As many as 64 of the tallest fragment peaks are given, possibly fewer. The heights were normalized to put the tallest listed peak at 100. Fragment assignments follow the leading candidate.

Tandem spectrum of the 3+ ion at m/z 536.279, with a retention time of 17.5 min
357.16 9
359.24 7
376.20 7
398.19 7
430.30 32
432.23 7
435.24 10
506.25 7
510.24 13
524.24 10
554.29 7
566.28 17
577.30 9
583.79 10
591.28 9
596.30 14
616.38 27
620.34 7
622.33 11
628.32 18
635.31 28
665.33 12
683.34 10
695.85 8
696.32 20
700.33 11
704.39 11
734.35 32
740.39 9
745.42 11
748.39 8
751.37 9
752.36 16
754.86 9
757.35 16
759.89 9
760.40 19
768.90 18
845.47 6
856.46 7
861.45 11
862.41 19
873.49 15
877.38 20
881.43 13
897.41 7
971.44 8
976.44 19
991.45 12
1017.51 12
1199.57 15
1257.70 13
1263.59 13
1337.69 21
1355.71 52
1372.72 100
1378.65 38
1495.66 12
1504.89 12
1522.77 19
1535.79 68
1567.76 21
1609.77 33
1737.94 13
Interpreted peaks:
* 430.30 = y4
* 616.38 = y5
* 620.34 = y10-18^2+
* 734.35 = b6
* 745.42 = y6
* 759.89 = y12-17^2+
* 856.46 = y7-17
* 862.41 = b7
* 873.49 = y7
* 991.45 = b8
* 1257.70 = y10
* 1355.71 = y11-17
* 1372.72 = y11
* 1535.79 = y12
Interpretation: AYDRVEQEWVAIK
Probability correct: 0.99
Close rivals: nothing close
Mods: none
Elemental formula: C73H111N19O22
Calculated monoisotopic mass: 1605.8151 Da
Bond coverage: 7 of 12
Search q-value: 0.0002
Protein: Dual specificity tyrosine-phosphorylation-regulated kinase 1A (Dyrk1a, Q61214)
Residues: 176-188
Species: Mus musculus
Observed mass: 1605.815 Da
Order not fixed by the main ion series: R4-E6, V10-K13

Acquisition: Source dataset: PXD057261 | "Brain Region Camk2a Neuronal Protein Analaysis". The sample derives from Mus musculus. Experimental condition: extract: BONCAT-labelled protein enrichment (DBCO beads). Proteolysis was carried out with trypsin. The data come from timsTOF Pro.